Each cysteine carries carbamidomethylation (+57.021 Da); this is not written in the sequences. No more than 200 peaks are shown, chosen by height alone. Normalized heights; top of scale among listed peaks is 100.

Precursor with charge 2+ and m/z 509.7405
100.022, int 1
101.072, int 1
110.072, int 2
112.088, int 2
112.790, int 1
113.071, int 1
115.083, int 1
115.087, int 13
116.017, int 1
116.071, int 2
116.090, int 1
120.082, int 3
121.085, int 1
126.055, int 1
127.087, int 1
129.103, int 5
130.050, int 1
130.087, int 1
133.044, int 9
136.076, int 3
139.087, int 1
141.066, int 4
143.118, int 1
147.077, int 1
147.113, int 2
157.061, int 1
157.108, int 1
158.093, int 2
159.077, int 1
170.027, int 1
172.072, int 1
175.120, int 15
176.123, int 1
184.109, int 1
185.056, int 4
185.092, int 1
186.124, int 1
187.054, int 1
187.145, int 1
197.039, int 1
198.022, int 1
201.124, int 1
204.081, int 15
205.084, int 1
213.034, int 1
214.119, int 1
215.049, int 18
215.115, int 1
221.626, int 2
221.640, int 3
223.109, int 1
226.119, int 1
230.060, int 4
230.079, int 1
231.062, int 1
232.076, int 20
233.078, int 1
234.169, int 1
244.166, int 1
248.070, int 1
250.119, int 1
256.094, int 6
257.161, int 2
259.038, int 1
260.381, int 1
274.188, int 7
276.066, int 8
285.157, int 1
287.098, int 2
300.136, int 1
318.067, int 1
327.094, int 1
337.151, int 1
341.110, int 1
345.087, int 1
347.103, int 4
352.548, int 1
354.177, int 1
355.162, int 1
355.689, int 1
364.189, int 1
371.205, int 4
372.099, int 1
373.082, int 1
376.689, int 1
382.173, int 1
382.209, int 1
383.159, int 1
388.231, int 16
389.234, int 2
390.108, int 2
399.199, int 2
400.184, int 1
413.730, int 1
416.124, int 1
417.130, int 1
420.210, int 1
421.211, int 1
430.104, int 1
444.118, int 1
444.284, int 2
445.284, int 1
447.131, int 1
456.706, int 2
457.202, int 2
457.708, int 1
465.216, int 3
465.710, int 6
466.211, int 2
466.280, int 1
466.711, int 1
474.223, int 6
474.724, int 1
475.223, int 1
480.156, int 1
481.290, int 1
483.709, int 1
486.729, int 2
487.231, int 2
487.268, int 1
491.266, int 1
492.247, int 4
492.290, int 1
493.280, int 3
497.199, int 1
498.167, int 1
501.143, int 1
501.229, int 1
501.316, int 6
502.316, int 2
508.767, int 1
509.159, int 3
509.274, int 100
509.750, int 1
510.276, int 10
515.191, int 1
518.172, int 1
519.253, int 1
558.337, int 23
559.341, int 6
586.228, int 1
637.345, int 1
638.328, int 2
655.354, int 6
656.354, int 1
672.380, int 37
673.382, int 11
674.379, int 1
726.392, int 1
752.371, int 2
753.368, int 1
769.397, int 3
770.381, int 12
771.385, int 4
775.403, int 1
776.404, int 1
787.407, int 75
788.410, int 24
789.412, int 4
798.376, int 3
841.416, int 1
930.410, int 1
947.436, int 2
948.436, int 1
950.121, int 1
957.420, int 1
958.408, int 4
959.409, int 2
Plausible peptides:
1. ACDNGLNVR [99%]
Modifications: only the fixed ones
Monoisotopic mass: 1017.4662 Da
Precursor mass error: +0.3 ppm
Taxon: Homo sapiens
Measured neutral mass: 1017.466 Da
Fragment assignments:
  112.088 R-NH3 immonium
  133.044 C(cam) immonium
  157.108 y1-H2O
  158.093 y1-NH3
  172.072 int(NG)
  175.120 y1
  176.123 y1 isotope
  186.124 int(NV-CO)
  204.081 a2
  205.084 a2 isotope
  214.119 int(NV)
  230.079 int(DN)
  232.076 b2
  233.078 b2 isotope
  248.070 int(CD-CO)
  257.161 y2-NH3
  274.188 y2
  276.066 int(CD)
  285.157 int(NGL)
  287.098 int(DNG)
  347.103 b3
  371.205 y3-NH3
  388.231 y3
  389.234 y3 isotope
  390.108 int(CDN)
  399.199 int(NGLN)
  400.184 int(DNGL)
  444.118 b4-NH3
  447.131 int(CDNG)
  465.216 y8-H2O++
  465.710 y8-NH3++
  466.211 y8-NH3++ isotope
  466.711 y8-NH3++ 2nd isotope
  474.223 y8++
  474.724 y8++ isotope
  475.223 y8++ 2nd isotope
  501.143 b5-NH3
  501.229 p-NH3++
  501.316 y4
  502.316 y4 isotope
  518.172 b5
  558.337 y5
  559.341 y5 isotope
  655.354 y6-NH3
  656.354 y6-NH3 isotope
  672.380 y6
  673.382 y6 isotope
  769.397 y7-H2O
  770.381 y7-NH3
  771.385 y7-NH3 isotope
  787.407 y7
  788.410 y7 isotope
  789.412 y7 2nd isotope
  930.410 y8-NH3
  947.436 y8
  948.436 y8 isotope

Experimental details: Derived from Homo sapiens. Experimental condition: material: bladder tissue; method: LC-MS/MS, Q Exactive HF. These are HCD spectra.